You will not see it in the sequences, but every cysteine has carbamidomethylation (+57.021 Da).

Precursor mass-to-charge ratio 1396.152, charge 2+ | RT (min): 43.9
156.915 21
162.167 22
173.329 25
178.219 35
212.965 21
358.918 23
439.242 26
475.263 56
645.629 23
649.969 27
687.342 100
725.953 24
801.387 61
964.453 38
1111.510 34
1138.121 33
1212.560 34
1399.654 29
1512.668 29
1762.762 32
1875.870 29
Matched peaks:
y4	475.263
y6	687.342
y7	801.387
y8	964.453
y9	1111.510
y10	1212.560
y12	1512.668
y14	1762.762
y15	1875.870
Peptide candidates:
#1 SLETNNASVLSYNWTFYNPDNSVR [0.90]
Molecular formula: C123H179N33O42
Monoisotopic mass: 2790.2885 Da
Explained intensity: 57%
Backbone bonds with an ion: 9 of 23
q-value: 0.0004
Source protein: Two component regulator three Y domain protein (Fjoh_0602, A5FMD2)
Protein positions: 1655-1678
Species: Flavobacterium johnsoniae
Measured neutral mass: 2790.289 Da

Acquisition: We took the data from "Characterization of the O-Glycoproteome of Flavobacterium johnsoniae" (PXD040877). Species of origin: Flavobacterium johnsoniae UW101. Conditions of this sample: strain: UW101; extract: SDS-PAGE gel bands, trypsin digest. Digestion of the proteins employed trypsin. Which instrument? Orbitrap Fusion Lumos.